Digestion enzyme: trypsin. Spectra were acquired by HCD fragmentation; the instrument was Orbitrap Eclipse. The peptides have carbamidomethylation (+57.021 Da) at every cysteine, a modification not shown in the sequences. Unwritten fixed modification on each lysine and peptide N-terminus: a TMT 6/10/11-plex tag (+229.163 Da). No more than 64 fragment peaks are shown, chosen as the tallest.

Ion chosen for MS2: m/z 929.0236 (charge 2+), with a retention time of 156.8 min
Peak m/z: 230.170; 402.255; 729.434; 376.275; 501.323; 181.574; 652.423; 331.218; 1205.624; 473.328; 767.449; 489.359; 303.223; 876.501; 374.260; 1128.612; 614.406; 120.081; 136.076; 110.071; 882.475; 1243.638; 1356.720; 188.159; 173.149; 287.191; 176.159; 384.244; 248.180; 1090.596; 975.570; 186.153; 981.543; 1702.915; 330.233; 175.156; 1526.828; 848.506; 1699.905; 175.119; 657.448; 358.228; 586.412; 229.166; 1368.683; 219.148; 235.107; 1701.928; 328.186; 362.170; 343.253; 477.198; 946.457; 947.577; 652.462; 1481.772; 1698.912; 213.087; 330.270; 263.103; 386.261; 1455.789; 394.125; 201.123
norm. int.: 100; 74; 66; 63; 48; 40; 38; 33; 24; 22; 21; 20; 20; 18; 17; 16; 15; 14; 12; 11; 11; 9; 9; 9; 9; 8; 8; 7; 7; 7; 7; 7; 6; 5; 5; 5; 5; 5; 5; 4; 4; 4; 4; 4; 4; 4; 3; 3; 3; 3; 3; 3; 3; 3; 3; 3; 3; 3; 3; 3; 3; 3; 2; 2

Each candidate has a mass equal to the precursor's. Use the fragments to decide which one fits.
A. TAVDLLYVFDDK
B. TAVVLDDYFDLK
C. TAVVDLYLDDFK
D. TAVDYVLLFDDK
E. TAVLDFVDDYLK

E; TAVLDFVDDYLK. b and y ions that find a matching peak: 10 for A, 10 for B, 8 for C, 8 for D and 22 for E.

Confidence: high
Explained peaks: 120.081 = imm. F, 136.076 = imm. Y, 230.170 = intact tag, 235.107 = DF-CO internal, 263.103 = DF internal, 303.223 = a1+, 328.186 = VLD internal, 331.218 = b1+, 362.170 = DFV internal, 374.260 = a2+, 376.275 = y1+, 384.244 = b2-H2O+, 394.125 = DDY internal, 402.255 = b2+, 473.328 = a3+, 477.198 = DFVD internal, 489.359 = y2+, 501.323 = b3+, 586.412 = a4+, 614.406 = b4+, 652.423 = y3+, 729.434 = b5+, 767.449 = y4+, 848.506 = a6+, 876.501 = b6+, 882.475 = y5+, 947.577 = a7+, 975.570 = b7+, 981.543 = y6+, 1090.596 = b8+, 1128.612 = y7+, 1205.624 = b9+, 1243.638 = y8+, 1356.720 = y9+, 1368.683 = b10+, 1455.789 = y10+, 1481.772 = b11+, 1526.828 = y11+